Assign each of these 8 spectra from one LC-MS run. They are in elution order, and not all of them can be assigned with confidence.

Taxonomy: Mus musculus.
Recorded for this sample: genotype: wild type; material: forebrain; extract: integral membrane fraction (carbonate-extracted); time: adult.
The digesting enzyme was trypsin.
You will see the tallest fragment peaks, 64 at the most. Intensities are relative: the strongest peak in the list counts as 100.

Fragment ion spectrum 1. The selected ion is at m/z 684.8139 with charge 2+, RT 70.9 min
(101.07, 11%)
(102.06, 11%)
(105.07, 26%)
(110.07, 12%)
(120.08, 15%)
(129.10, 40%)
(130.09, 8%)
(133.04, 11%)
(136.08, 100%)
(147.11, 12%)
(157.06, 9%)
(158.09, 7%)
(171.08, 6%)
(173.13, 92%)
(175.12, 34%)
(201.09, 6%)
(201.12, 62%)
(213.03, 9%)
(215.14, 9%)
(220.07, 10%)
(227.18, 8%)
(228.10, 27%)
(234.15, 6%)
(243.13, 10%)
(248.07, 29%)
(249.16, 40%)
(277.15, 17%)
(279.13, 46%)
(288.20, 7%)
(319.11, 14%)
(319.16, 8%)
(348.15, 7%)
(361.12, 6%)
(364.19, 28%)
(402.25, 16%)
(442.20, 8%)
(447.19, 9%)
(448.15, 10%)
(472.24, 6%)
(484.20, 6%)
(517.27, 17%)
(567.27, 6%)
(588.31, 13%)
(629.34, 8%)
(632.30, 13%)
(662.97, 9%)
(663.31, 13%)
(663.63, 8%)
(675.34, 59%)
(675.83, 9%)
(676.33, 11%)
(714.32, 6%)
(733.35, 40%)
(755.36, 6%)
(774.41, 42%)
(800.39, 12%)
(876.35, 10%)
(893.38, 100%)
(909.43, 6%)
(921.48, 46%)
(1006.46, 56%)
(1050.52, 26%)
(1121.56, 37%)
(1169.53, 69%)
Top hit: SC[+57.0215]AEFVSGS[+27.9949]QLR
Match confidence: high
Elemental formula: C56H89N17O21S | Calculated mass: 1367.6140 Da | Backbone bonds with an ion: 8 of 11 | Residues whose order the peaks leave open: S1-C2, G8-Q10
Ions assigned: 101.07 = imm Q; 102.06 = imm E; 120.08 = imm F; 133.04 = imm C(cam); 158.09 = y1-NH3; 175.12 = y1; 220.07 = a2; 248.07 = b2; 288.20 = y2; 319.11 = b3; 348.15 = internal AEF; 361.12 = internal C[+57.0215]AE; 448.15 = b4; 588.31 = y5; 632.30 = y11-H2O(2+); 675.34 = y6; 774.41 = y7; 921.48 = y8; 1050.52 = y9; 1121.56 = y10

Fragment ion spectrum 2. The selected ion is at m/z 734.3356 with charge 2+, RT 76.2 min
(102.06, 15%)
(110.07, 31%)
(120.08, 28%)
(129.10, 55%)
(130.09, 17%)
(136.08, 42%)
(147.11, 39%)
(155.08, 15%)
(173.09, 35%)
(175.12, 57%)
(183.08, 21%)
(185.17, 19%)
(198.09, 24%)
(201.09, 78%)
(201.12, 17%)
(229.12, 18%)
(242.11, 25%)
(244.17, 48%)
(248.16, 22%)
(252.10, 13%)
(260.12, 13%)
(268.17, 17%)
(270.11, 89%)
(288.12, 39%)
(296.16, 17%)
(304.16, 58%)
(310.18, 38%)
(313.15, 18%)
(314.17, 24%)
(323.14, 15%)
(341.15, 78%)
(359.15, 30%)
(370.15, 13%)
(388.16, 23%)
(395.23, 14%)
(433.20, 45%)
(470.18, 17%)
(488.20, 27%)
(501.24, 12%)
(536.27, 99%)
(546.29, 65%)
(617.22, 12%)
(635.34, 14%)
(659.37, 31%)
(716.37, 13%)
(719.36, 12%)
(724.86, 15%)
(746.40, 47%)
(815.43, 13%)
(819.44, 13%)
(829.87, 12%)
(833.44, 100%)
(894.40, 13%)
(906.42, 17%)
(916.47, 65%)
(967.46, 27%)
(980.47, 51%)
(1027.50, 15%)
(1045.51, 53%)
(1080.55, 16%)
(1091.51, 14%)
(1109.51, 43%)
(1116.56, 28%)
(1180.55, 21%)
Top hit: [+27.9949]-TGTAEM[+15.9949]SSILEER
Match confidence: high
Elemental formula: C58H98N16O26S | Calculated mass: 1466.6559 Da | Backbone bonds with an ion: 10 of 12 | Residues whose order the peaks leave open: T1-T3
Ions assigned: 102.06 = a1; 155.08 = internal TA-H2O; 173.09 = internal TA; 175.12 = y1; 183.08 = internal AE-H2O; 201.09 = internal AE; 260.12 = a3; 270.11 = b3-H2O; 288.12 = b3; 304.16 = y2; 341.15 = b4-H2O; 359.15 = b4; 433.20 = y3; 470.18 = b5-H2O; 488.20 = b5; 546.29 = y4; 617.22 = b6-H2O; 659.37 = y5; 746.40 = y6; 815.43 = y7-H2O; 833.44 = y7; 916.47 = y8-CH4SO; 980.47 = y8; 1045.51 = y9-CH4SO; 1091.51 = y9-H2O; 1109.51 = y9; 1116.56 = y10-CH4SO; 1180.55 = y10

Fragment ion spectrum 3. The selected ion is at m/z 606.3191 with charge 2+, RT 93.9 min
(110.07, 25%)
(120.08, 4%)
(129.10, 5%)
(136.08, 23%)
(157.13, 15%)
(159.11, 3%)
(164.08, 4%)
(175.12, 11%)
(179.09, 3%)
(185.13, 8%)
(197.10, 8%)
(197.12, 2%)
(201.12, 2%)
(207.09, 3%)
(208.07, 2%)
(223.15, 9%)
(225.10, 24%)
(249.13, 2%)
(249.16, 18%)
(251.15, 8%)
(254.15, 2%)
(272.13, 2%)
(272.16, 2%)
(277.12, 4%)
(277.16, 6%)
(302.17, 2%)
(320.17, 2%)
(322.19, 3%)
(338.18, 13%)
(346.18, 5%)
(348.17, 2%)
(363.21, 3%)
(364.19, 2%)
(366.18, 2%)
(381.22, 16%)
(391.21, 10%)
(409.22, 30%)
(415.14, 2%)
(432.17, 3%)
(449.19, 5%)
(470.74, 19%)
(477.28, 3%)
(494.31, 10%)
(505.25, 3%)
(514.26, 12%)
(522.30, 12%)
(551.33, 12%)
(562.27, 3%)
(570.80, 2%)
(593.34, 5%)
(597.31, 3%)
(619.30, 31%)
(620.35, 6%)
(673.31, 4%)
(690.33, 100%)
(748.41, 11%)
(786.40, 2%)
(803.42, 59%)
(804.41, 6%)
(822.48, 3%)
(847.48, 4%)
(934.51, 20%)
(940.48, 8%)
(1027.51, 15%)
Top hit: ALSHIAGLC[+57.0215]NR
Match confidence: very high
Elemental formula: C50H86N18O15S | Calculated mass: 1210.6241 Da | Backbone bonds with an ion: 9 of 10 | Residues whose order the peaks leave open: C9-N10
Ions assigned: 110.07 = imm H; 157.13 = a2; 175.12 = y1; 185.13 = b2; 197.10 = internal SH-CO; 201.12 = internal LS; 207.09 = internal SH-H2O; 223.15 = internal HI-CO; 225.10 = internal SH; 251.15 = internal HI; 254.15 = b3-H2O; 272.13 = y2-NH3; 272.16 = b3; 320.17 = internal LSH-H2O; 322.19 = internal HIA; 338.18 = internal LSH; 381.22 = a4; 391.21 = b4-H2O; 409.22 = b4; 432.17 = y3-NH3; 449.19 = y3; 470.74 = y8(2+); 494.31 = a5; 505.25 = y9-H2O(2+); 514.26 = y9(2+); 522.30 = b5; 562.27 = y4; 570.80 = y10(2+); 593.34 = b6; 597.31 = parent-H2O(2+); 619.30 = y5; 673.31 = y6-NH3; 690.33 = y6; 786.40 = y7-NH3; 803.42 = y7; 940.48 = y8; 1027.51 = y9

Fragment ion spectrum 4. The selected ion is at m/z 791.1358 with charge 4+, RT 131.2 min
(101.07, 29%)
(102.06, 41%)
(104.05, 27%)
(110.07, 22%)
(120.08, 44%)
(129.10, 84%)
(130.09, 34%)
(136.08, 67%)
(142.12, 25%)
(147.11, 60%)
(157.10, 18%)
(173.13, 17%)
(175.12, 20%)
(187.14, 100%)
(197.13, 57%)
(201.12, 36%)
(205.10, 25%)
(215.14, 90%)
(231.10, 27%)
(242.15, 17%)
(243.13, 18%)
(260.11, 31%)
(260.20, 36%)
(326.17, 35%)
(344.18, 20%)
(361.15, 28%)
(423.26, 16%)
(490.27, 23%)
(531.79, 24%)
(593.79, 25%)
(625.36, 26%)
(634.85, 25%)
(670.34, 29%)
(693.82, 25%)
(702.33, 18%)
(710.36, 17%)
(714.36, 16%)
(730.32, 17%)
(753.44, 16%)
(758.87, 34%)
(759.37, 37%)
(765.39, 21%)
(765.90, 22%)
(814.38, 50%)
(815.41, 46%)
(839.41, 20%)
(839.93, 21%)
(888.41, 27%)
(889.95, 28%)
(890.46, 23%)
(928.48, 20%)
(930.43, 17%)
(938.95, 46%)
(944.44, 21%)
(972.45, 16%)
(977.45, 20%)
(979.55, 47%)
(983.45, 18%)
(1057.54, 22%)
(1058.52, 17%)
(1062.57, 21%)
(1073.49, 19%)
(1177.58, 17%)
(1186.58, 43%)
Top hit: ITELDKDLEEVTMQLQDT[+79.9663]PEKTTYIK
Match confidence: very high
Elemental formula: C134H222N31O52PS | Calculated mass: 3160.5138 Da | Backbone bonds with an ion: 16 of 25 | Residues whose order the peaks leave open: I1-T2, L4-D7, L8-E9, Q16-T18, P19-E20
Ions assigned: 101.07 = imm Q; 102.06 = imm E; 104.05 = imm M; 129.10 = y1-H2O; 130.09 = y1-NH3; 136.08 = imm Y; 147.11 = y1; 173.13 = internal VT-CO; 187.14 = a2; 197.13 = b2-H2O; 201.12 = internal VT; 215.14 = b2; 231.10 = internal TE; 242.15 = internal QL; 243.13 = internal EL; 260.11 = internal MQ; 260.20 = y2; 326.17 = b3-H2O; 344.18 = b3; 361.15 = internal TMQ; 423.26 = y3; 490.27 = y8(2+); 531.79 = y9-H3PO4(2+); 593.79 = b10(2+); 625.36 = y5; 693.82 = y11-NH3(2+); 702.33 = y11(2+); 753.44 = y6; 758.87 = y12(2+); 759.37 = b13(2+); 814.38 = b14-H2O(2+); 815.41 = b7; 839.41 = y14-H3PO4(2+); 888.41 = y14(2+); 889.95 = y15-H3PO4(2+); 930.43 = y15-NH3(2+); 938.95 = y15(2+); 979.55 = y8; 1057.54 = b9; 1062.57 = y9-H3PO4; 1186.58 = b10

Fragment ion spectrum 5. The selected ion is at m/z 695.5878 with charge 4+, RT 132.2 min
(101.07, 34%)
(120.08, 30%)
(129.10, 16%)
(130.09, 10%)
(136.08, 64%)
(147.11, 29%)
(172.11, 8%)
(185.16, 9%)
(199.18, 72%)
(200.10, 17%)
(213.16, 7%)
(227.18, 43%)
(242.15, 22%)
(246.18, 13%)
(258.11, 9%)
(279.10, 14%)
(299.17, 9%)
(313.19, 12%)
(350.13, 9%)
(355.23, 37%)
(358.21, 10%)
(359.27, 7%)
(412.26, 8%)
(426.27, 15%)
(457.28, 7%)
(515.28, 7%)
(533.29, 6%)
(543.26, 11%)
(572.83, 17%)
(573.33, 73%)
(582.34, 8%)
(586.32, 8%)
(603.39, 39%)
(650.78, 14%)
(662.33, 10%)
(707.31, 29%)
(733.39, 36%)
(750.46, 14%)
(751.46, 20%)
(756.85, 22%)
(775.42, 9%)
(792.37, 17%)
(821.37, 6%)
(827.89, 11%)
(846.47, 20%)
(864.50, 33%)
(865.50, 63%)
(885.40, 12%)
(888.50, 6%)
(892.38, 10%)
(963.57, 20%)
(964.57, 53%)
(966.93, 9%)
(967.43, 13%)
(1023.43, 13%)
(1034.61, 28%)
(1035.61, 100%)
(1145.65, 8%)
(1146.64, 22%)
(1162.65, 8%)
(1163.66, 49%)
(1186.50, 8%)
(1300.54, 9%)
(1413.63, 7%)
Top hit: TGKLDAFIYDAAVLNYMAGRDEGC[+57.0215]K via the M+1 peak
Match confidence: very high
Elemental formula: C121H188N32O39S2 | Calculated mass: 2777.3153 Da | Backbone bonds with an ion: 15 of 24 | Residues whose order the peaks leave open: T1-D5, G19-C24
Ions assigned: 120.08 = imm F; 129.10 = y1-H2O; 130.09 = y1-NH3; 136.08 = imm Y; 147.11 = y1; 242.15 = internal AAV; 258.11 = internal DAA; 350.13 = internal YDA; 355.23 = internal AAVL; 515.28 = b5; 586.32 = b6; 650.78 = y11(2+); 707.31 = y12(2+); 733.39 = b7; 756.85 = y13(2+); 792.37 = y14(2+); 821.37 = y7; 827.89 = y15(2+); 846.47 = b8; 885.40 = y16(2+); 892.38 = y8; 966.93 = y17(2+); 967.43 = y17(2+) 13C; 1023.43 = y9; 1186.50 = y10; 1300.54 = y11; 1413.63 = y12

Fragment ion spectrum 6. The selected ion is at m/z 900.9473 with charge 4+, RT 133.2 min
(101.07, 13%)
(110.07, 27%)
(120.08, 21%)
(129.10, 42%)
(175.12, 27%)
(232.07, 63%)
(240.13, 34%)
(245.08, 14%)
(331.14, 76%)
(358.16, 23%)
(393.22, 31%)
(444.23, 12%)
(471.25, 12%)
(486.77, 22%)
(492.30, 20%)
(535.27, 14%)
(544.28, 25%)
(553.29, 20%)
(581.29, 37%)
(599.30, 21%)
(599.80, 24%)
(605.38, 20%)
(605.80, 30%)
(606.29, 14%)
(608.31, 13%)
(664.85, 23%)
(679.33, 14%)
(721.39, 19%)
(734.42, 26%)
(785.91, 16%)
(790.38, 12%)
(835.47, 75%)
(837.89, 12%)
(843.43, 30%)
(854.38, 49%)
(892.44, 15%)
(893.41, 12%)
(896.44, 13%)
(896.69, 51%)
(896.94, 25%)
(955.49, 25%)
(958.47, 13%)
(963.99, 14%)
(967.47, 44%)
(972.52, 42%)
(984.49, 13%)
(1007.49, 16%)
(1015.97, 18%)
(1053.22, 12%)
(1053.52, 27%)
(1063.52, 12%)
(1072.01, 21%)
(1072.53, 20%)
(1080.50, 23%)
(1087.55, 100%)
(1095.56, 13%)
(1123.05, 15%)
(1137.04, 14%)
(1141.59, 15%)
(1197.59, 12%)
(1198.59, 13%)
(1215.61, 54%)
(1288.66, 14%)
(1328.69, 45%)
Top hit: AC[+57.0215]VIHGTDLKDFTSEQIDEILQN[+0.9840]HTEIVFAR
Match confidence: very high
Elemental formula: C157H246N42O53S | Calculated mass: 3599.7566 Da | Backbone bonds with an ion: 23 of 30 | Residues whose order the peaks leave open: A1-C2, G6-D8, T13-E15, Q16-I17, F29-A30
Ions assigned: 101.07 = imm Q; 110.07 = imm H; 120.08 = imm F; 175.12 = y1; 232.07 = b2; 245.08 = internal DE; 331.14 = b3; 358.16 = internal IDE; 393.22 = y3; 444.23 = b4; 471.25 = internal IDEI; 486.77 = y8(2+); 492.30 = y4; 535.27 = y9-H2O(2+); 544.28 = y9(2+); 553.29 = a5; 581.29 = b5; 599.30 = y10-H2O(2+); 599.80 = y10-NH3(2+); 605.38 = y5; 605.80 = b11(2+); 608.31 = y10(2+); 664.85 = y11(2+); 679.33 = b12(2+); 721.39 = y12(2+); 734.42 = y6; 785.91 = y13(2+); 835.47 = y7; 837.89 = b15(2+); 843.43 = y14(2+); 854.38 = b8; 893.41 = b16-NH3(2+); 896.44 = parent-H2O(4+); 896.69 = parent-NH3(4+); 896.94 = parent-NH3(4+) 13C; 955.49 = y8-NH3; 958.47 = b17(2+); 963.99 = y16(2+); 967.47 = b9; 972.52 = y8; 1007.49 = y26(3+); 1015.97 = b18(2+); 1063.52 = y18-NH3(2+); 1080.50 = b19(2+); 1087.55 = y9; 1095.56 = b10; 1137.04 = b20(2+); 1197.59 = y10-H2O; 1198.59 = y10-NH3; 1215.61 = y10; 1328.69 = y11

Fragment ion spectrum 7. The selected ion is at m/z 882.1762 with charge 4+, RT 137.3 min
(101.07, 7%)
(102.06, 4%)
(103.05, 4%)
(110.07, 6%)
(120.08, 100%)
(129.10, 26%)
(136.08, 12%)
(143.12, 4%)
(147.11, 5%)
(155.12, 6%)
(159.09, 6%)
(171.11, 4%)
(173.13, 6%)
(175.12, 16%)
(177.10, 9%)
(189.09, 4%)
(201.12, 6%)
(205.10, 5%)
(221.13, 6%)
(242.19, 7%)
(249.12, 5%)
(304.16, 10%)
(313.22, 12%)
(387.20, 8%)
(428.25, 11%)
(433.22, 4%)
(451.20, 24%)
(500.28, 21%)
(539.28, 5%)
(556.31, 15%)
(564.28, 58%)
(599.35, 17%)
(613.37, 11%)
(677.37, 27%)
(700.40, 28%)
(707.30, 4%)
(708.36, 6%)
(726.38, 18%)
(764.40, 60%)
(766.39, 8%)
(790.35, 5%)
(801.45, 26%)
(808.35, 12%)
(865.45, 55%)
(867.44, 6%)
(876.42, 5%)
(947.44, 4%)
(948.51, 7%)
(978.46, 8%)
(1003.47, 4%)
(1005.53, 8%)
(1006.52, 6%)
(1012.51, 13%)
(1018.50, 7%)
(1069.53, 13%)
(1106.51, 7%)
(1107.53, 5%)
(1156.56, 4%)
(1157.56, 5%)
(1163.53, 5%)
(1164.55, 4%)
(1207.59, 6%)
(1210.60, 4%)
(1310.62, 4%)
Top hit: KLADQC[+47.9847]TGLQGFLVFHSFGGGTGSGFTSLLM[+15.9949]ER
Match confidence: high
Elemental formula: C154H237N41O50S2 | Calculated mass: 3524.6704 Da | Backbone bonds with an ion: 20 of 32 | Residues whose order the peaks leave open: K1-L2, G8-L9, L13-G23
Ions assigned: 101.07 = imm Q; 102.06 = imm E; 110.07 = imm H; 120.08 = imm F; 143.12 = internal GL-CO; 171.11 = internal GL; 173.13 = internal SL-CO; 175.12 = y1; 177.10 = internal GF-CO; 189.09 = internal TS; 201.12 = internal SL; 205.10 = internal GF; 221.13 = internal FT-CO; 242.19 = b2; 249.12 = internal FT; 304.16 = y2; 313.22 = b3; 387.20 = y3-CH4SO; 428.25 = b4; 433.22 = y7(2+); 451.20 = y3; 500.28 = y4-CH4SO; 539.28 = b5-NH3; 556.31 = b5; 564.28 = y4; 613.37 = y5-CH4SO; 677.37 = y5; 700.40 = y6-CH4SO; 707.30 = b6; 764.40 = y6; 790.35 = b7-H2O; 801.45 = y7-CH4SO; 808.35 = b7; 865.45 = y7; 948.51 = y8-CH4SO; 978.46 = b9; 1005.53 = y9-CH4SO; 1012.51 = y8; 1069.53 = y9; 1106.51 = b10; 1156.56 = y10; 1157.56 = y10 13C; 1163.53 = b11; 1210.60 = y23(2+); 1310.62 = b12

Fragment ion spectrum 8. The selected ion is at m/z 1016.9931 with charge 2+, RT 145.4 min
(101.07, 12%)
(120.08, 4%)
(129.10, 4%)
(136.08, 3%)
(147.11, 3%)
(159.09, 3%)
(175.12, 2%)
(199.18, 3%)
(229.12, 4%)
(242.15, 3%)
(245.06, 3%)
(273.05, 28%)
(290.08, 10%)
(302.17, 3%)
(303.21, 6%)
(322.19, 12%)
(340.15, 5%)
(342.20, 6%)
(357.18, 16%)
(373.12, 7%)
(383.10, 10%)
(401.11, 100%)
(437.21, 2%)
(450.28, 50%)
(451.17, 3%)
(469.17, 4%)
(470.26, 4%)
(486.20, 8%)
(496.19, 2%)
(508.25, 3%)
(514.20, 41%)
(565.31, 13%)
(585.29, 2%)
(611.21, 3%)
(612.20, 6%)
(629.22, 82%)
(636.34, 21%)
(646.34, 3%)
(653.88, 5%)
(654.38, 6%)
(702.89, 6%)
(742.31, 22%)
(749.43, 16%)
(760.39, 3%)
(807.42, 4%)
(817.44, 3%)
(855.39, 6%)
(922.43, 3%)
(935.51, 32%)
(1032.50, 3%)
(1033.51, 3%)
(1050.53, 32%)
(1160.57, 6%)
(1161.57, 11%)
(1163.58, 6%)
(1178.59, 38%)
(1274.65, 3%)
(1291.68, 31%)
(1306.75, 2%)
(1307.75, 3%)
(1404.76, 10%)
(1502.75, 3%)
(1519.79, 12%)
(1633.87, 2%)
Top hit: C[+39.9949]EQLDLLQDWLADFRK
Match confidence: moderate
Ions assigned: 101.07 = imm Q; 120.08 = imm F; 129.10 = y1-H2O; 147.11 = y1; 159.09 = imm W; 229.12 = internal LD; 242.15 = internal QL; 245.06 = a2; 273.05 = b2; 303.21 = y2; 342.20 = internal LDL; 357.18 = internal QLD; 373.12 = a3; 383.10 = b3-H2O; 401.11 = b3; 450.28 = y3; 470.26 = internal QLDL; 486.20 = a4; 496.19 = b4-H2O; 514.20 = b4; 565.31 = y4; 611.21 = b5-H2O; 612.20 = b5-NH3; 629.22 = b5; 636.34 = y5; 646.34 = y10(2+); 702.89 = y11(2+); 742.31 = b6; 749.43 = y6; 760.39 = y12(2+); 855.39 = b7; 935.51 = y7; 1033.51 = y8-NH3; 1050.53 = y8; 1160.57 = y9-H2O; 1161.57 = y9-NH3; 1178.59 = y9; 1274.65 = y10-NH3; 1291.68 = y10; 1404.76 = y11; 1502.75 = y12-NH3; 1519.79 = y12